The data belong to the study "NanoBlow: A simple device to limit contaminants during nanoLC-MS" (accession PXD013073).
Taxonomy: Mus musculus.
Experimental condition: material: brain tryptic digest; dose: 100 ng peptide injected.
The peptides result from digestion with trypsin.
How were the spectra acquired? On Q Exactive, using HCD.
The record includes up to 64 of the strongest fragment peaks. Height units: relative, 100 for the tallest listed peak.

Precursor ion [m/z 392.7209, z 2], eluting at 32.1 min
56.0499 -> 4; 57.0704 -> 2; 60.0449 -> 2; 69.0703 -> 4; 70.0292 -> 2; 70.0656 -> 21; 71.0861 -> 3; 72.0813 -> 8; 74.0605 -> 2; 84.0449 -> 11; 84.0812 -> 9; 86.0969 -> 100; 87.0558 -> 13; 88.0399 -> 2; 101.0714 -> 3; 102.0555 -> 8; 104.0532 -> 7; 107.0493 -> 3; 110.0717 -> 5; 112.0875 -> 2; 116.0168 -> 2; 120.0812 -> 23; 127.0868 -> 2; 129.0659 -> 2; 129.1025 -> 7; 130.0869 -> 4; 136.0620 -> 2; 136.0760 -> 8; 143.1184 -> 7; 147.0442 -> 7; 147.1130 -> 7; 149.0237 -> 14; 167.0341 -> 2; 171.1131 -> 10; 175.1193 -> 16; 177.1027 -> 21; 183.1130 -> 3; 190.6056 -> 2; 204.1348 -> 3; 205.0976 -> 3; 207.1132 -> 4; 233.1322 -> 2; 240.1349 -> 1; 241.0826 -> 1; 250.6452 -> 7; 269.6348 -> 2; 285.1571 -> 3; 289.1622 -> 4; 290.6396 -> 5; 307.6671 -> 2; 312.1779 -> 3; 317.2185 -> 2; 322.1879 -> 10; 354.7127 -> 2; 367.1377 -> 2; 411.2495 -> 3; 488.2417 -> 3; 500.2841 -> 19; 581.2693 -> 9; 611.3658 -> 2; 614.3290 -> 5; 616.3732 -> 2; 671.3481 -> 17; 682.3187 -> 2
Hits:
1) IGNPLDR | high
Modified residues: none
Monoisotopic mass: 783.4239 Da
Matched intensity: 48%
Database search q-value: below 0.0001
Source protein: Cytosolic 10-formyltetrahydrofolate dehydrogenase (Aldh1l1, Q8R0Y6)
Location: 736-742
Neutral mass: 783.427 Da
Ions assigned:
* 175.1193 = y1
* 500.2841 = y4
* 250.6452 = y4++
* 614.3290 = y5
* 307.6671 = y5++
* 671.3481 = y6
* 171.1131 = b2
* 285.1571 = b3
* 143.1184 = a2
* 70.0656 = imm. P
* 86.0969 = imm. L/I
* 87.0558 = imm. N
* 88.0399 = imm. D
* 112.0875 = imm. R-NH3